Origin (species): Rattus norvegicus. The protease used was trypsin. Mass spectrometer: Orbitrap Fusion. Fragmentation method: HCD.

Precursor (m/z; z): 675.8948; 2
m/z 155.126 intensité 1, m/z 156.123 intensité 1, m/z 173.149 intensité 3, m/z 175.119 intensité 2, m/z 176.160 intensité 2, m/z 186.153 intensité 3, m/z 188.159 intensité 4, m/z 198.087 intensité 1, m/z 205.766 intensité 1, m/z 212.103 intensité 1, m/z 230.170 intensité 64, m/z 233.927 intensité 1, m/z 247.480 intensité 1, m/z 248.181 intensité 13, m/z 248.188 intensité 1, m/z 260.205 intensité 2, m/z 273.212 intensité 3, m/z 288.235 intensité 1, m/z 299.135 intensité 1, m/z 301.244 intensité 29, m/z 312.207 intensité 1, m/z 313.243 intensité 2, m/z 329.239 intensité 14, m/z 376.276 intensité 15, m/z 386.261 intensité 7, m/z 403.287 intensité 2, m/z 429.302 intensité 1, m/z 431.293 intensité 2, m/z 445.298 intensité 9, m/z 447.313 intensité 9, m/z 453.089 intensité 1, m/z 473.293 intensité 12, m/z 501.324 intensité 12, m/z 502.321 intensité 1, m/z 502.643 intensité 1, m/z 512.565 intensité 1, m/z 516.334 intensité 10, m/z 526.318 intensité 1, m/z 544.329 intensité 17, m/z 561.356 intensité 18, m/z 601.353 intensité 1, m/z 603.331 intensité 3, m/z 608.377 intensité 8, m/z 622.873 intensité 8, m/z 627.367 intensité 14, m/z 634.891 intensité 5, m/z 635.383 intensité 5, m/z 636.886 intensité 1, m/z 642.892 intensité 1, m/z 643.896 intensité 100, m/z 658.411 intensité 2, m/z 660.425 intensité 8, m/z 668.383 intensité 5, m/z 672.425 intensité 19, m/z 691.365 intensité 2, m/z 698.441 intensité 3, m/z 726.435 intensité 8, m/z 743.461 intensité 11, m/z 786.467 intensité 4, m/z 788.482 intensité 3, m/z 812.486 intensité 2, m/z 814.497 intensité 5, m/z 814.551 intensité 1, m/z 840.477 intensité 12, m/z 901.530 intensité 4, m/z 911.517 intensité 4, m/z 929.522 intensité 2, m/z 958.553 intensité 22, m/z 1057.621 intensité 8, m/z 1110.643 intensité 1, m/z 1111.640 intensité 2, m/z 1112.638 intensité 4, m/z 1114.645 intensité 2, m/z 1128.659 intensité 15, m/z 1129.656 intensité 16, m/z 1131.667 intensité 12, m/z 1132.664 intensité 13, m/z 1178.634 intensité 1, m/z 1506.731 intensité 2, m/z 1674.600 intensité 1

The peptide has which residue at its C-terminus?
K = lysine.

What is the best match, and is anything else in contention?
  [TMT6plex]-VGSAM[Oxidation]VNAK[TMT6plex], probability 0.99

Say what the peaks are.
230.17 is cleaved tag, 301.24 is a1, 329.24 is b1, 376.28 is y1, 386.26 is b2, 429.30 is y2-H2O, 445.30 is a3, 447.31 is y2, 473.29 is b3, 516.33 is a4, 526.32 is b4-H2O, 544.33 is b4, 561.36 is y3, 627.37 is b5-CH4SO, 643.90 is prec-CH4SO 2+, 660.43 is y4, 691.37 is b5, 726.44 is b6-CH4SO, 743.46 is y5-CH4SO, 814.50 is y6-CH4SO, 840.48 is b7-CH4SO, 901.53 is y7-CH4SO, 911.52 is b8-CH4SO, 958.55 is y8-CH4SO

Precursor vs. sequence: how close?
The error is +0.6 ppm, given a calculated m/z of 675.8944.